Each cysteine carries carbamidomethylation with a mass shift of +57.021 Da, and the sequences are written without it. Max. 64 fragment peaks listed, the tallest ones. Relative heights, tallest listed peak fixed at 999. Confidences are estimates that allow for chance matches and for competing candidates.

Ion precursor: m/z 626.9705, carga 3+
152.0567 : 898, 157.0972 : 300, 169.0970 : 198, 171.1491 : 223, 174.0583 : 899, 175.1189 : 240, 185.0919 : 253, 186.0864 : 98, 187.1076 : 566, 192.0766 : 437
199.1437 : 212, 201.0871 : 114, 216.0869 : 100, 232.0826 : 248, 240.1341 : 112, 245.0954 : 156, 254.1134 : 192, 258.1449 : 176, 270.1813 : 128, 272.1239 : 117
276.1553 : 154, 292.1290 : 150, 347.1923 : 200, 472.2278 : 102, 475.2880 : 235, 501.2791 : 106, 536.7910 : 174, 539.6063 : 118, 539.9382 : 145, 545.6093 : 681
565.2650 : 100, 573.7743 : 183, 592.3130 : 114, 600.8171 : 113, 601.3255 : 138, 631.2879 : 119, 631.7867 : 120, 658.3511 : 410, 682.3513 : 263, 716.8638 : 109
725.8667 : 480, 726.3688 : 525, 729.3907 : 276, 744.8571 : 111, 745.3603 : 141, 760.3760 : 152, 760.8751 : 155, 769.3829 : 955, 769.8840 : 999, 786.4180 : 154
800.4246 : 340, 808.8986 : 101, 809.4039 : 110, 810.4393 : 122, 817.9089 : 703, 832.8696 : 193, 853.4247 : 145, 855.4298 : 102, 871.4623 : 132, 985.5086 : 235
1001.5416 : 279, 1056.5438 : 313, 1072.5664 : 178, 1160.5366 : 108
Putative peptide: [+42.0106]-MAPSSYQAPTRGDKAEK (99%)
Mods: acetylation on the N-terminus | Precursor error: -2.4 ppm | Matched intensity: 50% | Bond coverage: 11 of 16 | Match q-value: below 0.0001 | Species: Ruegeria pomeroyi | Measured neutral mass: 1877.890 Da | Order taken from the database: P9-D13, E16-K17
Marked peaks:
174.0583	b1
245.0954	b2
254.1134	int PSS-H2O
258.1449	y2-H2O
272.1239	int PSS
276.1553	y2
347.1923	y3
475.2880	y4
536.7910	y10++
545.6093	y15+++
600.8171	y11++
682.3513	y12++
716.8638	y13-H2O++
725.8667	y13++
726.3688	y13++ M+1
760.3760	y14-H2O++
760.8751	y14-NH3++
769.3829	y14++
769.8840	y14++ M+1
808.8986	y15-H2O++
809.4039	y15-NH3++
817.9089	y15++
853.4247	y16++
1001.5416	y9
1072.5664	y10
Probably mixed in: VVANAAAPIEGSR (2+, m/z 627.84): y1 175.1189, b2 199.1437, b3 270.1813, y6 658.3511, y7 729.3907, y8 800.4246, y9 871.4623, y10 985.5086, y11 1056.5438

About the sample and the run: The study's record names Alteromonas macleodii and Ruegeria pomeroyi DSS-3. Protein extracts, tryptic digest; trap and C18 Reprosil-Gold nanoLC column, 190 min formic acid/acetonitrile gradient; Orbitrap Fusion, orbitrap MS1 at 240000 resolution, data-dependent ion-trap MS/MS, label-free. The sample: strain: DSS-3; material: cells; medium: glucose + acetate. The protease here was trypsin. The data come from Orbitrap Fusion.